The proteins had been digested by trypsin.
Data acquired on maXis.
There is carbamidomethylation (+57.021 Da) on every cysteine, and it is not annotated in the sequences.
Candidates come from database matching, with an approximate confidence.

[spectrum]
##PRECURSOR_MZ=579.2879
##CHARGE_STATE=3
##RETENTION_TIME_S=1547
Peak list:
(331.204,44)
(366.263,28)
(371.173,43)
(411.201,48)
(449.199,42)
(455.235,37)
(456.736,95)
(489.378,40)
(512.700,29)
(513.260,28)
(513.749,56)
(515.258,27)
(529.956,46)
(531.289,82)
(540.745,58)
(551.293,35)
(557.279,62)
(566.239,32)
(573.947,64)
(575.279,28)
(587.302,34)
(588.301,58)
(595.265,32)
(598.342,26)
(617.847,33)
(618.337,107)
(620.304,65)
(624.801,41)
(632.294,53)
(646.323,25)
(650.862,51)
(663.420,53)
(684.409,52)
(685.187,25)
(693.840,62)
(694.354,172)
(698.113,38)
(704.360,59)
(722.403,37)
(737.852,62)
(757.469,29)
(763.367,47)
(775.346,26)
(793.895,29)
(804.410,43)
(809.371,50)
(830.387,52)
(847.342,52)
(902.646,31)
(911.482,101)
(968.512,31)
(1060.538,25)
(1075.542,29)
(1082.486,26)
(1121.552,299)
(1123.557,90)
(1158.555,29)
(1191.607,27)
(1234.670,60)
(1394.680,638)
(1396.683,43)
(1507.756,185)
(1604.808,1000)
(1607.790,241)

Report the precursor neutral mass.
A neutral mass of 1734.842 Da follows from (m/z − 1.00728) × 3.

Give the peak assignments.
y14 = 1604.808; y12 = 1394.680; y10 = 1121.552; y13 = 1507.756; y6 = 694.354; y5 = 531.289; y7 = 809.371; y3 = 331.204; int PIC = 371.173; b8-H2O 2+ = 455.235; y14-H2O 2+ = 793.895

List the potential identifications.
{"MPICLPSKDYAEVGR": "secure, 99%"}

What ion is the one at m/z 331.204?
m/z 331.204 represents y3, namely the last 3 residues (VGR), charge 1+.

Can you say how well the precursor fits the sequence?
By calculation the m/z is 579.2884, which means an error of -0.8 ppm.

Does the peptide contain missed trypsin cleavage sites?
Missed cleavage count: 1; located after K8.

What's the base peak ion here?
m/z 1604.808 represents y14, namely the last 14 residues (PICLPSKDYAEVGR), charge 1+.